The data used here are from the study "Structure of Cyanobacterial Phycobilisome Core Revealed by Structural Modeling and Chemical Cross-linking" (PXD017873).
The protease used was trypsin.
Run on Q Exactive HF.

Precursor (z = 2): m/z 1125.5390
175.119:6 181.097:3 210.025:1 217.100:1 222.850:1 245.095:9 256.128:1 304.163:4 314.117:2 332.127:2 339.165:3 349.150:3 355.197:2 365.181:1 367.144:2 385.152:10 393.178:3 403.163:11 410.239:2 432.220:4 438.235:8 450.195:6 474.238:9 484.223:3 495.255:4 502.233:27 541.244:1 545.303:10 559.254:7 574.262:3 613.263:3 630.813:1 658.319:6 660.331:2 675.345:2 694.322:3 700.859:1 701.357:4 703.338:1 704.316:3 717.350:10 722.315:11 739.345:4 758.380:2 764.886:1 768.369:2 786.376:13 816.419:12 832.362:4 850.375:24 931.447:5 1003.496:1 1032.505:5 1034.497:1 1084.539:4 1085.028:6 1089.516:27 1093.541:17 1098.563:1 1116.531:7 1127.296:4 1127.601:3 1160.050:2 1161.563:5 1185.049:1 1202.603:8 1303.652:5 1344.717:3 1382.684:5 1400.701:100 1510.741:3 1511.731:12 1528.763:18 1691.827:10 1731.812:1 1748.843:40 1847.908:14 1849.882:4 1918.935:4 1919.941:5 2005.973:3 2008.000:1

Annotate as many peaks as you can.
y(1) +R	175.119
y(2) +E	304.163
y(3) +Q	432.220
y(4) +L	545.303
y(5) +D	660.331
y(6) +G	717.350
y(7) +V	816.419
y(8) +D	931.447
y(9) +T	1032.505
y(10) +G	1089.516
y(11) +L	1202.603
y(12) +T	1303.652
y(13) +P	1400.701
y(13)(2+)	700.859
y(14) +Q	1528.763
y(14)(2+)	764.886
y(15) +Y	1691.827
y(16) +G	1748.843
y(17) +V	1847.908
y(18) +A	1918.935
y(19) +S	2005.973
y(19)(2+)	1003.496
b(2) +M[Oxidation]P	245.095
b(3) +S	332.127
b(4) +A	403.163
b(5) +V	502.233
b(6) +G	559.254
b(7) +Y	722.315
b(8) +Q	850.375
b(11) +PTL	1161.563
y(13)-18	1382.684
y(14)-18	1510.741
y(14)-17	1511.731
y(16)-17	1731.812
b(2)-64	181.097
b(3)-18	314.117
b(4)-64	339.165
b(4)-18	385.152
b(5)-64	438.235
b(5)-18	484.223
b(6)-64	495.255
b(6)-18	541.244
b(7)-64	658.319
b(7)-18	704.316
b(8)-64	786.376
b(8)-18	832.362
a(2)	217.100
a(5)	474.238
a(7)	694.322
precursor-64(2+)	1093.541
precursor-18(2+)	1116.531
internal PSA	256.128
internal GYQ	349.150
internal PSAV	355.197
y(18) isotope	1919.941

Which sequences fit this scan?
M[Oxidation]PSAVGYQPTLGTDVGDLQER
Probability: 99%

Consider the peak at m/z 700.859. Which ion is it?
The signal at m/z 700.859 corresponds to y(13)(2+), namely the last 13 residues (PTLGTDVGDLQER), charge 2+.